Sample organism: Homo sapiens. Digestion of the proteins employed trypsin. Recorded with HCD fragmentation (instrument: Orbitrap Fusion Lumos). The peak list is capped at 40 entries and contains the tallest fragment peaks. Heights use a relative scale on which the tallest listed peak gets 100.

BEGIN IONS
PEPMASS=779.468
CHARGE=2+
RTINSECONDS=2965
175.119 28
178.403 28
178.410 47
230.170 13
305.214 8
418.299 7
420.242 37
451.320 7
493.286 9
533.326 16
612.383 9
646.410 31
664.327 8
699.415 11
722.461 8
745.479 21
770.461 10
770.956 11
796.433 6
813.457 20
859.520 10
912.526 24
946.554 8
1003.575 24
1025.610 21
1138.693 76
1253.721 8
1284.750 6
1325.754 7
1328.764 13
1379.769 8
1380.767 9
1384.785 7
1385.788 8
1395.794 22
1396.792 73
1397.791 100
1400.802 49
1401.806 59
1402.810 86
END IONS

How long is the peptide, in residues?
Peptide length = 12 residues.

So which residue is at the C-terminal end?
R, arginine.

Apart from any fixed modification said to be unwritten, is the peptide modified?
Yes, specifically a TMTpro tag on the N-terminus.

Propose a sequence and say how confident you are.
{"[+304.2071]-DLLVNSGPLAVR": 0.99}

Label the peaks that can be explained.
* 175.12 = y1+
* 305.21 = intact tag
* 420.24 = b1+
* 533.33 = b2+
* 612.38 = y6+
* 646.41 = b3+
* 699.42 = y7+
* 745.48 = b4+
* 770.46 = parent-H2O++
* 770.96 = parent-NH3++
* 796.43 = y8-NH3+
* 813.46 = y8+
* 859.52 = b5+
* 912.53 = y9+
* 946.55 = b6+
* 1003.58 = b7+
* 1025.61 = y10+
* 1138.69 = y11+
* 1284.75 = b10+